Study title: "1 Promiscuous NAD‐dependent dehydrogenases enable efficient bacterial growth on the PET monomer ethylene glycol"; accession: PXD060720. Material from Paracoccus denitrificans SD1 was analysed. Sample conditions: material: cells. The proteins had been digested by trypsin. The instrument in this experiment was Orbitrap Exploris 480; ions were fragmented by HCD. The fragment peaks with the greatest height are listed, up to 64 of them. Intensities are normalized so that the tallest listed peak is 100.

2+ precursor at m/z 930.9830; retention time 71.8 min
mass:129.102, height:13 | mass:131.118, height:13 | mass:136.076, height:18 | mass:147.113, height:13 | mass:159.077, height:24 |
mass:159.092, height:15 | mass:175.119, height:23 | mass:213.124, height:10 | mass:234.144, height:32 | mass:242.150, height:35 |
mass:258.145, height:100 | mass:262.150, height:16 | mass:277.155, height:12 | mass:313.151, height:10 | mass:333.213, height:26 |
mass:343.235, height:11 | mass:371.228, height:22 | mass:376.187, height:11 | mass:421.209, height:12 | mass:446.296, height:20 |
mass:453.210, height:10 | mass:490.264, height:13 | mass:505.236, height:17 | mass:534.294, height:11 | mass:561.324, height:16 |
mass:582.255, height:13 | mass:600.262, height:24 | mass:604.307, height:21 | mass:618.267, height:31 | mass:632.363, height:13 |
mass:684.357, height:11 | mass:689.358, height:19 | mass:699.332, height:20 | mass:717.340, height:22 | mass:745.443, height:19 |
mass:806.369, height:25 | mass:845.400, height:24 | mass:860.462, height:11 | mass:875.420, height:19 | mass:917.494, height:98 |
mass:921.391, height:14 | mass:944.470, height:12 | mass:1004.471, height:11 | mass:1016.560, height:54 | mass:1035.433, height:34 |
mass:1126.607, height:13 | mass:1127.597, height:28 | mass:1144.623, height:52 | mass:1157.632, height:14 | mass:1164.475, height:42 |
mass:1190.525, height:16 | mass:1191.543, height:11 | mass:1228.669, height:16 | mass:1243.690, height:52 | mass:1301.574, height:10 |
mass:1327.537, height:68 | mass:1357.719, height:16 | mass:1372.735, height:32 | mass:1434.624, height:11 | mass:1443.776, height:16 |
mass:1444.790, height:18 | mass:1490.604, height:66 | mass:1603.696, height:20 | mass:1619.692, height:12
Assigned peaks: 147.11 y1, 234.14 y2, 333.21 y3, 446.30 y4, 561.32 y5, 632.36 y6, 745.44 y7, 860.46 y8, 917.49 y9, 1016.56 y10, 1144.62 y11, 1243.69 y12, 1372.74 y13, 1443.78 y14, 618.27 b7, 717.34 b8, 845.40 b9, 944.47 b10, 1126.61 y11-H2O, 1127.60 y11-NH3, 313.15 b4-H2O, 600.26 b7-H2O, 699.33 b8-H2O, 129.10 a2, 159.08 internal-SA, 1444.79 y14 isotope
Sequence: VGSSSAEVQVGDIADIVSK
Certainty: 99%
Could also be: -
Modifications: none; Monoisotopic mass: 1859.9476 Da; Error: +2.0 ppm; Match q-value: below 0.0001; Taxon: Paracoccus denitrificans; Observed mass: 1859.951 Da; Order not fixed by the main ion series: V1-S5